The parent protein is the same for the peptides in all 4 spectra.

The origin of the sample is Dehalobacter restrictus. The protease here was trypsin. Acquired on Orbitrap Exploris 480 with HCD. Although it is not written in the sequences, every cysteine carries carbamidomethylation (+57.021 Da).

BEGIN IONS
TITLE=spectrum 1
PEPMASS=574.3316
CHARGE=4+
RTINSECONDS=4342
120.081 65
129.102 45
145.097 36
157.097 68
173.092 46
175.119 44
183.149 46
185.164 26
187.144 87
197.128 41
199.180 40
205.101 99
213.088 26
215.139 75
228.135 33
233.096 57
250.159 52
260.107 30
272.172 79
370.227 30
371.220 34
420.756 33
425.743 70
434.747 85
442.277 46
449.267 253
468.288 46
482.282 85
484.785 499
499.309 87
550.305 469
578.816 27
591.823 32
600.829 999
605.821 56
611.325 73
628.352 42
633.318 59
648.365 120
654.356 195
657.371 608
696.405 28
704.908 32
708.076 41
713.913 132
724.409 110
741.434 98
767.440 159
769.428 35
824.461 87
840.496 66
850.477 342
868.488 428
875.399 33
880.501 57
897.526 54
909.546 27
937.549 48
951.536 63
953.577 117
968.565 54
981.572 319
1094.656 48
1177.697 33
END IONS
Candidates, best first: {"ATLRPDLTILTMAGVLEARPR": "99%"}
Fragment matches: {"129.102": "GV-CO internal", "145.097": "a2", "157.097": "GV internal", "173.092": "b2", "175.119": "y1", "187.144": "TL-CO internal", "197.128": "TL-H2O internal", "205.101": "TM-CO internal", "213.088": "PD internal", "215.139": "TL internal", "228.135": "AGV internal", "233.096": "TM internal", "250.159": "y4(2+)", "260.107": "MAG internal", "272.172": "y2", "371.220": "y6(2+)", "420.756": "y7(2+)", "425.743": "b8-H2O(2+)", "434.747": "b8(2+)", "442.277": "b4", "449.267": "y8(2+)", "482.282": "y4-NH3", "484.785": "y9(2+)", "499.309": "y4", "550.305": "y10(2+)", "591.823": "y11-H2O(2+)", "600.829": "y11(2+)", "611.325": "y5-NH3", "628.352": "y5", "648.365": "y12-H2O(2+)", "654.356": "b6", "657.371": "y12(2+)", "704.908": "y13-H2O(2+)", "708.076": "y19(3+)", "713.913": "y13(2+)", "724.409": "y6-NH3", "741.434": "y6", "767.440": "b7", "840.496": "y7", "850.477": "b8-H2O", "868.488": "b8", "880.501": "y8-NH3", "897.526": "y8", "951.536": "y9-NH3", "953.577": "a9", "968.565": "y9", "981.572": "b9", "1094.656": "b10", "1177.697": "b11-H2O"}

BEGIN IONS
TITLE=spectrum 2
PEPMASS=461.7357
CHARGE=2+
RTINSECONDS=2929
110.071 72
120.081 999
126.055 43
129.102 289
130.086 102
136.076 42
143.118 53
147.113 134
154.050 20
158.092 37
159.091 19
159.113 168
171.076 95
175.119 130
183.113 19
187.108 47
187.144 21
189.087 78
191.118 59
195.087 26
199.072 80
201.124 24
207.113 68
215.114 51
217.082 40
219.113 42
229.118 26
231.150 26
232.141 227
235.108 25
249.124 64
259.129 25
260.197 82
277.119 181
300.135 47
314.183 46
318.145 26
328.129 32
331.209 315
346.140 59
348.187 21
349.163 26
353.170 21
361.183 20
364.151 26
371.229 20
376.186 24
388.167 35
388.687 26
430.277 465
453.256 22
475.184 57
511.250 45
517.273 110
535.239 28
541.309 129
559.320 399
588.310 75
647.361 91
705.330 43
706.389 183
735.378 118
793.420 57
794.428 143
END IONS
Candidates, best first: {"ESFEVVGR": "99%"}
Fragment matches: {"120.081": "Imm-F", "158.092": "y1-NH3", "175.119": "y1", "189.087": "a2", "199.072": "b2-H2O", "201.124": "EV-CO internal", "207.113": "SF-CO internal", "215.114": "y2-NH3", "217.082": "b2", "229.118": "EV internal", "232.141": "y2", "235.108": "SF internal", "249.124": "FE-CO internal", "277.119": "FE internal", "314.183": "y3-NH3", "331.209": "y3", "346.140": "b3-H2O", "364.151": "b3", "376.186": "FEV internal", "430.277": "y4", "475.184": "b4-H2O", "541.309": "y5-H2O", "559.320": "y5", "706.389": "y6", "793.420": "y7"}

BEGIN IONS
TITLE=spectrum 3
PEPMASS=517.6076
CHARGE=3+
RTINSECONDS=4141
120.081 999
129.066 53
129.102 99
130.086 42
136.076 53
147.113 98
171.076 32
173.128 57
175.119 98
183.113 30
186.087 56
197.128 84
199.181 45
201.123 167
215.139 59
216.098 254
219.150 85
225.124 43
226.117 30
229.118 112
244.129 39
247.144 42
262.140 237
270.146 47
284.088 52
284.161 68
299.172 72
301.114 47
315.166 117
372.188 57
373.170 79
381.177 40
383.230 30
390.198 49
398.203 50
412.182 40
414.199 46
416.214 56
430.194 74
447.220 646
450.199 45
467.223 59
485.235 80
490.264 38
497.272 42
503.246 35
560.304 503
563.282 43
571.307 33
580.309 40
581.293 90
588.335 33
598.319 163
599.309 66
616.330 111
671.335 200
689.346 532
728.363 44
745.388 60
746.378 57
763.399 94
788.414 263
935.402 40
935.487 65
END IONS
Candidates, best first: {"TNVTSLFVELGQDK": "99%"}
Fragment matches: {"120.081": "Imm-F", "129.102": "y1-H2O", "130.086": "y1-NH3", "147.113": "y1", "173.128": "VT-CO internal", "183.113": "VT-H2O internal", "186.087": "GQ internal", "201.123": "VT internal", "216.098": "b2", "219.150": "FV-CO internal", "229.118": "VE internal", "244.129": "y2-H2O", "247.144": "FV internal", "262.140": "y2", "299.172": "LGQ internal", "301.114": "GQD internal", "315.166": "b3", "372.188": "y3-H2O", "373.170": "y3-NH3", "390.198": "y3", "398.203": "b4-H2O", "414.199": "LGQD internal", "416.214": "b4", "430.194": "y4-NH3", "447.220": "y4", "485.235": "b5-H2O", "503.246": "b5", "560.304": "y5", "588.335": "a6", "598.319": "b6-H2O", "599.309": "b6-NH3", "616.330": "b6", "671.335": "y6-H2O", "689.346": "y6", "745.388": "b7-H2O", "746.378": "b7-NH3", "763.399": "b7", "788.414": "y7", "935.487": "y8"}

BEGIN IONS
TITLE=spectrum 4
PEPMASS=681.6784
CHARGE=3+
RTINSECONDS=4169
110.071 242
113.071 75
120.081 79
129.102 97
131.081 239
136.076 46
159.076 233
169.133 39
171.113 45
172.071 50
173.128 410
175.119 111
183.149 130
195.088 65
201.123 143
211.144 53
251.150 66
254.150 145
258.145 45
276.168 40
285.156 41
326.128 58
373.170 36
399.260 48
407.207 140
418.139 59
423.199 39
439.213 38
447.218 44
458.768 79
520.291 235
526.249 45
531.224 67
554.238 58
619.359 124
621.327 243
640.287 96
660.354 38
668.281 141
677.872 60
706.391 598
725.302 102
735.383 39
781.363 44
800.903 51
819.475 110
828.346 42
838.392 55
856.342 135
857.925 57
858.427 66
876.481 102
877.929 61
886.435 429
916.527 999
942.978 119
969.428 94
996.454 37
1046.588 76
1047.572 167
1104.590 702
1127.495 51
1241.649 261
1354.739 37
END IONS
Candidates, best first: {"ASLGNMDLHGMPISVIMTR": "99%"}
Fragment matches: {"110.071": "Imm-H", "131.081": "a2", "159.076": "b2", "171.113": "LG internal", "172.071": "GN internal", "173.128": "SL-CO internal", "175.119": "y1", "183.149": "PI-CO internal", "195.088": "HG internal", "201.123": "SL internal", "211.144": "PI internal", "251.150": "LH internal", "254.150": "b3-H2O", "258.145": "SLG internal", "276.168": "y2", "285.156": "LGN internal", "326.128": "HGM internal", "407.207": "y3", "418.139": "GNMD internal", "423.199": "DLHG internal", "439.213": "LHGM internal", "458.768": "y8(2+)", "520.291": "y4", "619.359": "y5", "621.327": "y11(2+)", "677.872": "y12(2+)", "706.391": "y6", "735.383": "y13(2+)", "800.903": "y14(2+)", "819.475": "y7", "857.925": "y15(2+)", "858.427": "y15(2+) iso1", "877.929": "y16-NH3(2+)", "886.435": "y16(2+)", "916.527": "y8", "942.978": "y17(2+)", "996.454": "b10", "1047.572": "y9", "1104.590": "y10", "1127.495": "b11", "1241.649": "y11", "1354.739": "y12"}

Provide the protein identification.
CBS domain-containing protein (GQ588_03360, A0A857DGV8).

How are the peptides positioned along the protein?
ATLRPDLTILTMAGVLEARPR (34-54), ASLGNMDLHGMPISVIMTR (129-147), ESFEVVGR (188-195), TNVTSLFVELGQDK (199-212).

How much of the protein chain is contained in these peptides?
Coverage by residue: 62 of 220 (28%).